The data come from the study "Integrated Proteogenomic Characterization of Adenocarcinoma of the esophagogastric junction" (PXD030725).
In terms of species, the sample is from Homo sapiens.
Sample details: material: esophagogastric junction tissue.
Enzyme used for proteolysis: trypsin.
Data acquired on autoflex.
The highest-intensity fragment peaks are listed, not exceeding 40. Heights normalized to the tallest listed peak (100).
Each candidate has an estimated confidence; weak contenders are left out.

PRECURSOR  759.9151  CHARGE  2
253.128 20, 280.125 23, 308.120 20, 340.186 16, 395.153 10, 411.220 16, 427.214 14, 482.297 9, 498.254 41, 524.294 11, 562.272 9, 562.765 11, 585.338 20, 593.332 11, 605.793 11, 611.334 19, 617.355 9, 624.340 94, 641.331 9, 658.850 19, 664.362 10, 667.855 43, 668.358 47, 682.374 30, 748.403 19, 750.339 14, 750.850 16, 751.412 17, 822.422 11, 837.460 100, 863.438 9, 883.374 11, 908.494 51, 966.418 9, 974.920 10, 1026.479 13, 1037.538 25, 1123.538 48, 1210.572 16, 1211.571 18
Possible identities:
1. IASPLEAPVFVAAPH 99%
Molecular formula: C72H111N17O19
Share of listed intensity explained: 61%
Cleavages seen: 7 of 14
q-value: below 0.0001
Protein: Lysophosphatidylcholine acyltransferase 2 (LPCAT2, Q7L5N7)
Location: 132-146
Measured neutral mass: 1517.816 Da
Specificity: one end was not made by the enzyme
Stretches of unproven order: I1-A2, P4-L5, P8-V9, F10-A13, P14-H15
Peak assignments:
y2 253.128
int(PLE) 340.186
int(PLEA) 411.220
int(SPLE) 427.214
b5 482.297
int(PVFVAA) 585.338
b6-H2O 593.332
b6 611.334
y12 2+ 624.340
y6 641.331
y13-H2O 2+ 658.850
b7-H2O 664.362
y13 2+ 667.855
y13 2+ 13C 668.358
b7 682.374
y8 837.460
y9 908.494
y10 1037.538